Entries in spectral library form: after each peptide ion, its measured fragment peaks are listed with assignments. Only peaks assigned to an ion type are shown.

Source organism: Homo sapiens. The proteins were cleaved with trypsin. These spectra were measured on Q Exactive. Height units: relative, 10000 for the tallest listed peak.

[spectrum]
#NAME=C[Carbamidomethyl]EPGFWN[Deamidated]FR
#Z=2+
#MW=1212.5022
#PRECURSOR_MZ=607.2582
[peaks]
175.118, Intensität 1748 <y1+>
262.084, Intensität 3433 <a2+>
290.078, Intensität 1291 <b2+>
302.148, Intensität 326 <int. PGF>
322.186, Intensität 9503 <y2+>
369.122, Intensität 456 <b3-H2O+>
437.211, Intensität 827 <y3+>
603.250, Intensität 293 <int. PGFWN[Deamidated]>
623.287, Intensität 951 <y4+>
827.381, Intensität 2012 <y6+>
924.431, Intensität 10000 <y7+>
Certainty: secure